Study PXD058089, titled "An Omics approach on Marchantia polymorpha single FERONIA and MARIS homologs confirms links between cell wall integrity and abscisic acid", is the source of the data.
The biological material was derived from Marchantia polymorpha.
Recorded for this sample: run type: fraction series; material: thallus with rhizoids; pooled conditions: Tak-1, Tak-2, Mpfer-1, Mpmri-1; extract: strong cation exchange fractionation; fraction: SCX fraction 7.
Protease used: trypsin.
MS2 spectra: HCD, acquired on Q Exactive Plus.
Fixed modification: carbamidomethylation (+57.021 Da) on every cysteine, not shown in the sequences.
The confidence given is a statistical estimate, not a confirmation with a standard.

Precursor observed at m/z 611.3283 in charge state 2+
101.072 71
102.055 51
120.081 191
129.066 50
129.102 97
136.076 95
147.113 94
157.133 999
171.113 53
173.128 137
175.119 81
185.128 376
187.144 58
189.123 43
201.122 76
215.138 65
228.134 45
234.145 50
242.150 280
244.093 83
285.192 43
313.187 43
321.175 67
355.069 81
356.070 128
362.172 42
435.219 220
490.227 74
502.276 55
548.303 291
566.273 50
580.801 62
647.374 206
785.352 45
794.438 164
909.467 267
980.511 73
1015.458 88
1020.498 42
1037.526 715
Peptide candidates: {"ALGADFVINSSK": "near certain"}
PTMs: none | Chemical formula: C54H88N14O18 | Calculated mass: 1220.6401 Da | Share of listed intensity explained: 79% | Source protein: Enoyl reductase (ER) domain-containing protein (AXG93_3545s1310, A0A176VXU2) | Location: 205-216 | Species: Marchantia polymorpha | Residues the ladder does not order: A1-L2
Assigned peaks:
- 101.072: internal GA-CO
- 120.081: F immonium
- 129.066: internal GA
- 129.102: y1-H2O
- 147.113: y1
- 157.133: a2
- 171.113: internal LG
- 185.128: b2
- 228.134: internal IN
- 234.145: y2
- 242.150: b3
- 244.093: internal GAD
- 285.192: a4
- 313.187: b4
- 321.175: y3
- 362.172: internal DFV
- 435.219: y4
- 548.303: y5
- 647.374: y6
- 794.438: y7
- 909.467: y8
- 980.511: y9
- 1020.498: y10-NH3
- 1037.526: y10